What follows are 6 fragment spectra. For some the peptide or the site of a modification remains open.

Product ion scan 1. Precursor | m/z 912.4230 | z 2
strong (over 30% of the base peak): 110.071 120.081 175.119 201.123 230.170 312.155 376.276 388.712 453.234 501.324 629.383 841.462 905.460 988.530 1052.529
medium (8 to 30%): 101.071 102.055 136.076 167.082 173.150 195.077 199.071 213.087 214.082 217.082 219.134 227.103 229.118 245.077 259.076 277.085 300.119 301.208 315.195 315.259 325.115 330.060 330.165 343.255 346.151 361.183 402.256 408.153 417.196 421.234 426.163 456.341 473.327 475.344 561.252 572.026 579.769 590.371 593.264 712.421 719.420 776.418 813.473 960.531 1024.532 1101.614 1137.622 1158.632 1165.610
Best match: (tmt)-ATVQM(ox)EFLGSS(ph)ETV
Match probability: 50%
Close rivals: (tmt)-ATVQM(ox)EFLGS(ph)SETV (prob. 40%); (tmt)-ATVQM(ox)EFLGSSET(ph)V (prob. 10%)
Peak identities under the best match:
* 101.071 = Q immonium
* 102.055 = E immonium
* 120.081 = F immonium
* 201.123 = y2-H2O
* 219.134 = y2
* 230.170 = cleaved tag
* 301.208 = b1
* 330.165 = y3-H2O
* 402.256 = b2
* 417.196 = y4-H3PO4
* 473.327 = a3
* 501.324 = b3
* 561.252 = y6-H3PO4
* 629.383 = b4
* 712.421 = b5-CH4SO
* 776.418 = b5
* 841.462 = b6-CH4SO
* 905.460 = b6
* 988.530 = b7-CH4SO
* 1024.532 = a7
* 1052.529 = b7
* 1101.614 = b8-CH4SO
* 1137.622 = a8
* 1158.632 = b9-CH4SO
* 1165.610 = b8

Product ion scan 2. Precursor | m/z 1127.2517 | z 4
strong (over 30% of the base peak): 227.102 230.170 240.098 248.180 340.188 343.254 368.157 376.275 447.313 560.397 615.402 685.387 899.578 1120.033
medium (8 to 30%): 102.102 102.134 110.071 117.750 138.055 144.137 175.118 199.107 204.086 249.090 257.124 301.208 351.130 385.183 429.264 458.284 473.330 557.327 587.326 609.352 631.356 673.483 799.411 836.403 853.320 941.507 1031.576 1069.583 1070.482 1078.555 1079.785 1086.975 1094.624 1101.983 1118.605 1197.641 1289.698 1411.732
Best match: (tmt)-IDEPDT(ph)PYHNM(ox)IGDDEDVC(cam)SDSEGNEVM(ox)TPEILAK(tmt)
Match probability: 40%
Close rivals: (tmt)-IDEPDTPYHNM(ox)IGDDEDVC(cam)SDSEGNEVM(ox)T(ph)PEILAK(tmt) (prob. 25%); (tmt)-IDEPDTPYHNM(ox)IGDDEDVC(cam)S(ph)DSEGNEVM(ox)TPEILAK(tmt) (prob. 10%); (tmt)-IDEPDTPYHNM(ox)IGDDEDVC(cam)SDS(ph)EGNEVM(ox)TPEILAK(tmt) (prob. 10%); something else (prob. 15%)
Peak identities under the best match:
* 110.071 = H immonium
* 230.170 = cleaved tag
* 340.188 = int(PEI)
* 343.254 = b1
* 376.275 = y1
* 447.313 = y2
* 458.284 = b2
* 560.397 = y3
* 587.326 = b3
* 673.483 = y4
* 799.411 = b5
* 899.578 = y6

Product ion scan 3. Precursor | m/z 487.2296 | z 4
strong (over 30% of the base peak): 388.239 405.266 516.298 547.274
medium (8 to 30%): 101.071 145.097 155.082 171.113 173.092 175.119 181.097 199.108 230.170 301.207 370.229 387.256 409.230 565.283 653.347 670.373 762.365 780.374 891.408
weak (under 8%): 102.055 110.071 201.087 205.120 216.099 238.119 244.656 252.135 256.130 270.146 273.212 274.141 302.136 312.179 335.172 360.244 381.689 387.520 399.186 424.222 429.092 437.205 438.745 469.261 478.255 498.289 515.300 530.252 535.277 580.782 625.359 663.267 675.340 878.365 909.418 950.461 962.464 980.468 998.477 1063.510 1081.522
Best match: (tmt)-ASQPGPTAESQSS(ph)PHR
Match probability: 95%
Peak identities:
* 101.071 = Q immonium
* 102.055 = E immonium
* 110.071 = H immonium
* 145.097 = int(TA-CO)
* 155.082 = int(PG)
* 171.113 = int(PT-CO)
* 173.092 = int(TA)
* 175.119 = y1
* 181.097 = int(PT-H2O)
* 199.108 = int(PT)
* 201.087 = int(AE)
* 205.120 = y3^2
* 216.099 = int(SQ)
* 230.170 = cleaved tag
* 238.119 = int(GPT-H2O)
* 252.135 = int(PGP)
* 256.130 = int(GPT)
* 270.146 = int(PTA)
* 273.212 = a1
* 301.207 = b1
* 302.136 = int(TAE)
* 312.179 = y2
* 360.244 = a2
* 370.229 = b2-H2O
* 388.239 = b2
* 399.186 = int(PTAE)
* 409.230 = y3
* 424.222 = int(PGPTA)
* 478.255 = y4-H3PO4
* 498.289 = b3-H2O
* 516.298 = b3
* 565.283 = y5-H3PO4
* 653.347 = b5-NH3
* 663.267 = y5
* 670.373 = b5
* 780.374 = y7-H3PO4
* 909.418 = y8-H3PO4

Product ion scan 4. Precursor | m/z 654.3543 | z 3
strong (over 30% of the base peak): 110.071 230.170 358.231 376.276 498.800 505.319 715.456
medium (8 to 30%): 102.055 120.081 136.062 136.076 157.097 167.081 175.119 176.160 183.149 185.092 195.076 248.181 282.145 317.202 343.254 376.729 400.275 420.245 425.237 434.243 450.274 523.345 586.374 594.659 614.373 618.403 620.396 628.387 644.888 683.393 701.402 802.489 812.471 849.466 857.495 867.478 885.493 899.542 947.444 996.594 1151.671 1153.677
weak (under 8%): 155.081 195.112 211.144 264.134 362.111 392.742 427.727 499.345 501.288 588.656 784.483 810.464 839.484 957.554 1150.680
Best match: (tmt)-SPSLS(ph)PSPPSPIEK(tmt)
Match probability: 55%
Close rivals: (tmt)-SPSLSPS(ph)PPSPIEK(tmt) (prob. 45%)
Peak identities under the best match:
* 102.055 = E immonium
* 230.170 = cleaved tag
* 264.134 = int(PSP-H2O)
* 282.145 = int(PSP)
* 317.202 = b1
* 358.231 = y4^2
* 376.276 = y1
* 392.742 = y5-H2O^2
* 450.274 = y6^2
* 498.800 = y7^2
* 501.288 = b3
* 505.319 = y2
* 586.374 = a4
* 614.373 = b4
* 618.403 = y3
* 683.393 = b5-H3PO4
* 715.456 = y4
* 784.483 = y5-H2O
* 802.489 = y5
* 867.478 = b7-H3PO4
* 899.542 = y6
* 947.444 = b7-H2O
* 996.594 = y7

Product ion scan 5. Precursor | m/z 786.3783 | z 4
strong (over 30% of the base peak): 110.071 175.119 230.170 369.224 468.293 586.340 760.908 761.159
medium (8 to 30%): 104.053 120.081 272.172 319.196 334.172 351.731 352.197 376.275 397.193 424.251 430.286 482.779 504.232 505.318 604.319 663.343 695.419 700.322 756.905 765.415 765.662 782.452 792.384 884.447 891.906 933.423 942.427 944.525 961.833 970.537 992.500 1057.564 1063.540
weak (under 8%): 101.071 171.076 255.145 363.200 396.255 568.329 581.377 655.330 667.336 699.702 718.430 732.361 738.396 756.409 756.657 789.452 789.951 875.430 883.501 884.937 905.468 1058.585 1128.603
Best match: (tmt)-TVSS(ph)PPTS(ph)PRPGSAATMASSTSNIVPPR
Match probability: 55%
Close rivals: (tmt)-TVSS(ph)PPTSPRPGS(ph)AATMASSTSNIVPPR (prob. 10%); (tmt)-TVS(ph)SPPTS(ph)PRPGSAATMASSTSNIVPPR (prob. 10%); (tmt)-TVSS(ph)PPT(ph)SPRPGSAATMASSTSNIVPPR (prob. 10%)
Peak identities under the best match:
* 104.053 = M immonium
* 175.119 = y1
* 230.170 = cleaved tag
* 255.145 = y2-NH3
* 272.172 = y2
* 352.197 = y3-NH3
* 369.224 = y3
* 430.286 = b2
* 468.293 = y4
* 581.377 = y5
* 586.340 = b4-H3PO4
* 695.419 = y6
* 782.452 = y7
* 883.501 = y8
* 891.906 = b15^2
* 933.423 = b16-H2O^2
* 942.427 = b16^2
* 970.537 = y9
* 1057.564 = y10
* 1128.603 = y11

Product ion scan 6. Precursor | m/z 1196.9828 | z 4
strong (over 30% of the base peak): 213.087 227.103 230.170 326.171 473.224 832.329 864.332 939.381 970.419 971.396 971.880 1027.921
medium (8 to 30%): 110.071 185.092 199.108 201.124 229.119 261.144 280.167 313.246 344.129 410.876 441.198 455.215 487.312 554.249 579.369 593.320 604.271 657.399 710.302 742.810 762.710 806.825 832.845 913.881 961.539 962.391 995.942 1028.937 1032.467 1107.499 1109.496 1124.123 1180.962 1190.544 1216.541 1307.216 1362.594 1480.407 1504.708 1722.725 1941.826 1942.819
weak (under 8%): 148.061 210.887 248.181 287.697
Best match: (tmt)-FSEMMDHM(ox)GGDEDVDLPEVDGADDDSQDS(ph)DDEK(tmt)MPDLE
Match probability: 50%
Close rivals: (tmt)-FSEMMDHM(ox)GGDEDVDLPEVDGADDDS(ph)QDSDDEK(tmt)MPDLE (prob. 40%)
Peak identities under the best match:
* 110.071 = H immonium
* 148.061 = y1
* 230.170 = cleaved tag
* 261.144 = y2
* 344.129 = int(MPD)
* 455.215 = y4-H2O
* 473.224 = y4
* 554.249 = b7^2
* 593.320 = b3
* 604.271 = y5
* 806.825 = b12^2
* 864.332 = b13^2
* 913.881 = b14^2
* 961.539 = y6
* 962.391 = b15-H2O^2
* 970.419 = b6
* 971.396 = b15^2
* 1027.921 = b16^2
* 1107.499 = b7
* 1504.708 = y11-H3PO4

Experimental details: Taxon: Rattus norvegicus. Digestion of the proteins employed trypsin. Instrument: LTQ Orbitrap Elite.